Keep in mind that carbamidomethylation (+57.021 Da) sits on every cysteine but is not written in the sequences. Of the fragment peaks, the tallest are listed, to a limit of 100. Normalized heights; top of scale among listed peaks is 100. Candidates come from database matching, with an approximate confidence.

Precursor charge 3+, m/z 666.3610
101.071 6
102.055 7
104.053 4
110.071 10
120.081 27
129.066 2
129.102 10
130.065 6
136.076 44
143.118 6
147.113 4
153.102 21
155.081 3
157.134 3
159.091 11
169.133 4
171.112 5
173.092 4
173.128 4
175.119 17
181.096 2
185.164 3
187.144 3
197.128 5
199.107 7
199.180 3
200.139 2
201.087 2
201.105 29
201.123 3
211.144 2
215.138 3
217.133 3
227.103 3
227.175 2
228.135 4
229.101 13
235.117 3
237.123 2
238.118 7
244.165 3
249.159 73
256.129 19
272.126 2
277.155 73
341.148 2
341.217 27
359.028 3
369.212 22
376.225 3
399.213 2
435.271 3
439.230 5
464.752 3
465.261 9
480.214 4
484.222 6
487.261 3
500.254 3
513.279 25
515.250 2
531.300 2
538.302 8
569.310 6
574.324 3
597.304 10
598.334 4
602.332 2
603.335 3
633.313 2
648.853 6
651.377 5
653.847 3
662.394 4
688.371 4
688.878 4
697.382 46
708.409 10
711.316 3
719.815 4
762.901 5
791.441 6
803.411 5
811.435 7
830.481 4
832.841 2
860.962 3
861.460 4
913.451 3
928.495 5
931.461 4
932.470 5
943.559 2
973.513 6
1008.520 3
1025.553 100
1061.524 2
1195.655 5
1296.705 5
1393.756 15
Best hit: LYVPMPTGIPHENIFIR, 99%
Modifications: none; Formula: C94H145N23O23S; Mass error: +0.4 ppm; Cleavages seen: 12 of 16; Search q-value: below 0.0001; Protein match: Protein ABHD13 (Abhd13, Q80UX8); Protein positions: 76-92; Species: Mus musculus; Measured neutral mass: 1996.061 Da
Assigned peaks: 1025.553 y_8; 277.155 b_2; 249.159 a_2; 697.382 y_12++; 136.076 imm Y; 201.105 PM-CO internal; 120.081 imm F; 513.279 y_8++; 369.212 PTGI internal; 256.129 PTG internal; 175.119 y_1; 1393.756 y_12; 229.101 PM internal; 110.071 imm H; 597.304 PMPTGI internal; 811.435 y_14++; 199.107 PT internal; 238.118 PTG-H2O internal; 102.055 imm E; 143.118 GI-CO internal; 484.222 PMPTG internal; 648.853 y_11++; 791.441 y_6; 197.128 VP internal; 1296.705 y_11; 762.901 y_13++; 1195.655 y_10; 171.112 GI internal; 928.495 y_7; 104.053 imm M; 662.394 y_5; 688.878 y_12-NH3++; 861.460 y_15++ 13C; 688.371 y_12-H2O++; 228.135 NI internal; 169.133 VP-CO internal; 598.334 y_10++; 376.225 b_3; 435.271 y_3; 464.752 y_7++; 235.117 PH internal; 1008.520 y_8-NH3; 860.962 y_15++; 200.139 NI-CO internal; 211.144 IP internal; 181.096 PT-H2O internal

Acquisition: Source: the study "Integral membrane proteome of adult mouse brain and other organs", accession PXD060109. Sample source (organism): Mus musculus. Experimental condition: genotype: wild type; material: intestine; extract: integral membrane fraction (carbonate-extracted); time: adult. Peptides were produced with trypsin as the protease.